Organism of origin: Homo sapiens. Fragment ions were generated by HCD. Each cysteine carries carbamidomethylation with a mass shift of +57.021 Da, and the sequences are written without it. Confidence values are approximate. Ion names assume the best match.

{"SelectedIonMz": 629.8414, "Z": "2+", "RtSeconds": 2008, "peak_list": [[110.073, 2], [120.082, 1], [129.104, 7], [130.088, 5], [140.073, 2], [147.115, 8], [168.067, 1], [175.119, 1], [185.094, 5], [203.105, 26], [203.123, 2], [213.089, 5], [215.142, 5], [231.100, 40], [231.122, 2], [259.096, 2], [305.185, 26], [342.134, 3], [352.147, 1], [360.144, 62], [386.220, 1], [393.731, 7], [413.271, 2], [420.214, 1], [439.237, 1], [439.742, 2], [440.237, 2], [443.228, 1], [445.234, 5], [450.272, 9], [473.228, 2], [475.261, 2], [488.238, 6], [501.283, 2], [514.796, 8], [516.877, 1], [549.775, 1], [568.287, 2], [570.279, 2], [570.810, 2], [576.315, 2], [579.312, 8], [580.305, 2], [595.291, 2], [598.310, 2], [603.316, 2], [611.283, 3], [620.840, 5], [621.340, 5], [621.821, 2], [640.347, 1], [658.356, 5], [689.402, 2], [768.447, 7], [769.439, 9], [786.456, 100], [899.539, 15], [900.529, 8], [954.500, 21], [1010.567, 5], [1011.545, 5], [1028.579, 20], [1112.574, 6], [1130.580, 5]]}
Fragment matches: 147.115 [y1 +K], 305.185 [y3 +GT], 420.214 [y4 +N[+0.9840]], 576.315 [y5 +R], 689.402 [y6 +I], 786.456 [y7 +P], 393.731 [y7^2], 899.539 [y8 +I], 450.272 [y8^2], 1028.579 [y9 +E], 514.796 [y9^2], 579.312 [y10^2 +E], 231.100 [b2 +TE], 360.144 [b3 +E], 473.228 [b4 +I], 570.279 [b5 +P], 954.500 [b8 +IRN[+0.9840]], 1112.574 [b10 +GT], 129.104 [y1-18], 130.088 [y1-17], 768.447 [y7-18], 1010.567 [y9-18], 213.089 [b2-18], 342.134 [b3-18], 203.105 [a2], 445.234 [a4], 620.840 [precursor-18^2], 259.096 [EE internal], 640.347 [PIRN[+0.9840]GT internal], 621.340 [precursor-18^2 M+1]
Possible sequences:
#1 TEEIPIRN[+0.9840]GTK [99%]
Modifications: deamidation on N8 | Molecular formula: C53H91N15O20 | Calculated monoisotopic mass: 1257.6565 Da | Error: +9.3 ppm | Share of listed intensity explained: 82% | Taxon: Homo sapiens | Observed mass: 1257.668 Da | Residues whose order the peaks leave open: G9-T10